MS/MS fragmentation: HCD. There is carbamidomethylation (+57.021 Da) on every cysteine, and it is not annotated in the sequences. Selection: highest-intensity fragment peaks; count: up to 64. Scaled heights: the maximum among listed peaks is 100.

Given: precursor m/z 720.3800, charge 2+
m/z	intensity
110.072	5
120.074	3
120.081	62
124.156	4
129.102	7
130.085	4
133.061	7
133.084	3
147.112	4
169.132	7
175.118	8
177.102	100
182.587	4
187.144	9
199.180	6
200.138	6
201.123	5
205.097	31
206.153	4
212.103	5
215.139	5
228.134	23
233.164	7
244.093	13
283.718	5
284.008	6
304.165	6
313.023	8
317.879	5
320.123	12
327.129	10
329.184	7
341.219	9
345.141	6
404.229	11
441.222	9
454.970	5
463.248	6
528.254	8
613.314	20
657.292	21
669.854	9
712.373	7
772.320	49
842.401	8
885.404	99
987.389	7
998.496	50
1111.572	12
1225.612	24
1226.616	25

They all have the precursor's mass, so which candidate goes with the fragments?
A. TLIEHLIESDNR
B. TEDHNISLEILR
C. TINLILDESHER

It's C: TINLILDESHER.

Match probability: 0.99
Ion assignments:
- y1, 175.118
- y2, 304.165
- y3, 441.222
- y4, 528.254
- y5, 657.292
- y6, 772.320
- y7, 885.404
- y8, 998.496
- y9, 1111.572
- y10, 1225.612
- y10(2+), 613.314
- y11(2+), 669.854
- b2, 215.139
- b3, 329.184
- a2, 187.144
- internal IN-CO, 200.138
- internal IN, 228.134
- internal INL, 341.219
- immonium H, 110.072
- y10 M+1, 1226.616